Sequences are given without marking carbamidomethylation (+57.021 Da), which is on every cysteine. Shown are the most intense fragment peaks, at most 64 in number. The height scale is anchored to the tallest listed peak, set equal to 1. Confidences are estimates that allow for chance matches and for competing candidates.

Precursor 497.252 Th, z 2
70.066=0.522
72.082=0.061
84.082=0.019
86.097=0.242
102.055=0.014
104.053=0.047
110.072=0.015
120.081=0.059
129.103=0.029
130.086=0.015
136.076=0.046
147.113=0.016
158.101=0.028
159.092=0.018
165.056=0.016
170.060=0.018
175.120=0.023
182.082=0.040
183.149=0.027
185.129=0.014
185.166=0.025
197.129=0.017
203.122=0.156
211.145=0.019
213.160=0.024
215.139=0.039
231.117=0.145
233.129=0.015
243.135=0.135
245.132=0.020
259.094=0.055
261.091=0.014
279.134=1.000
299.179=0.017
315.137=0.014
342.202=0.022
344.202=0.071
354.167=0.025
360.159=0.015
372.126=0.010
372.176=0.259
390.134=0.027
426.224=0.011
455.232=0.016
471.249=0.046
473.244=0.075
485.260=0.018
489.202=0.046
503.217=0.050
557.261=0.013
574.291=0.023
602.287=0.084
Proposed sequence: MVIEEIPY (confidence 0.99)
Calculated monoisotopic mass: 992.4889 Da; Explained intensity: 86%; Order not shown by the fragments: M1-V2
Peak assignments: y_1 (182.082), y_2 (279.134), b_2 (231.117), b_3 (344.202), b_4 (473.244), b_5 (602.287), b_4-H2O (455.232), a_2 (203.122), a_5 (574.291), int IP-CO (183.149), int VI-CO (185.166), int IP (211.145), int VI (213.160), int IE-CO (215.139), int IE (243.135), int EE (259.094), int VIE (342.202), int IEE-H2O (354.167), int IEE (372.176), int VIEE (471.249), int IEEI (485.260), imm P (70.066), imm V (72.082), imm L/I (86.097), imm E (102.055), imm M (104.053), imm Y (136.076)

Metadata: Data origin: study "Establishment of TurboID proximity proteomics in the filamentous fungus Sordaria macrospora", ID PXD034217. The sample originates from Sordaria macrospora. Experimental condition: material: mycelium; medium: Sordaria Westergaard's medium with 50 nM biotin and 40 mg/L arginine; time: 4 days growth; treatment: biotin boost 10 µM, 30 min; extract: biotin affinity purification (Strep-Tactin). The digest was prepared with trypsin. The instrument was Q Exactive HF. Peaks come from MaxQuant's processed lists, in which most multiply charged fragments are given as 1+.